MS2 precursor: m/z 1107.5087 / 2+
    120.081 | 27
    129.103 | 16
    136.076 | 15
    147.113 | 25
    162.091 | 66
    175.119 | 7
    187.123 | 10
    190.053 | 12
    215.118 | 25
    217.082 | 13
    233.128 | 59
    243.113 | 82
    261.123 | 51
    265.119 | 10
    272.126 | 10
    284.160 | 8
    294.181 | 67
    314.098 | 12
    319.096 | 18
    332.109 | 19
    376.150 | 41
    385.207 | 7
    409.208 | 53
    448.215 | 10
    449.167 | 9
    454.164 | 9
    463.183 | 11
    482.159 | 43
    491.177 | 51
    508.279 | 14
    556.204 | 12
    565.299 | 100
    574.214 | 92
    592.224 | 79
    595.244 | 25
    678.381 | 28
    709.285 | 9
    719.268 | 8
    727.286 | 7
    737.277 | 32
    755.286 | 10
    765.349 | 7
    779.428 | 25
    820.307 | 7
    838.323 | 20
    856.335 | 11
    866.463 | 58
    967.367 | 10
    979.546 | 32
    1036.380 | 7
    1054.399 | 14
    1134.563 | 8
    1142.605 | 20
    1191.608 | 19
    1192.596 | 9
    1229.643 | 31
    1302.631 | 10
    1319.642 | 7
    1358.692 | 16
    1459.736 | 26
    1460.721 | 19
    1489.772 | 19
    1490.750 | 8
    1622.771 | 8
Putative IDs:
1) (+42.01)-FADDTYTESYISTIGVDFK, highly likely, 90%
Modifications: acetylation on the N-terminus | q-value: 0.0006 | Order not shown by the fragments: F1-A2
Fragment assignments: immonium F (120.081), y1-H2O (129.103), immonium Y (136.076), y1 (147.113), a1 (162.091), int(DT) (217.082), a2 (233.128), b2-H2O (243.113), b2 (261.123), int(TY) (265.119), int(GVD) (272.126), y2 (294.181), int(DDT-H2O) (314.098), int(DDT) (332.109), b3 (376.150), int(IGVD) (385.207), y3 (409.208), a4 (463.183), b4 (491.177), y4 (508.279), y5 (565.299), b5-H2O (574.214), b5 (592.224), y6 (678.381), b6-H2O (737.277), b6 (755.286), y7 (779.428), b7-H2O (838.323), b7 (856.335), y8 (866.463), b8-H2O (967.367), y9 (979.546), b9-H2O (1054.399), y10 (1142.605), y11 (1229.643), y12 (1358.692), y13 (1459.736)

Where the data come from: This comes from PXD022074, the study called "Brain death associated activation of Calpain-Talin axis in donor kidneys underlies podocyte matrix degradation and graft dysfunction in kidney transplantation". Biological source: Homo sapiens. The peptides come from proteins digested with trypsin. Spectra from Q Exactive HF.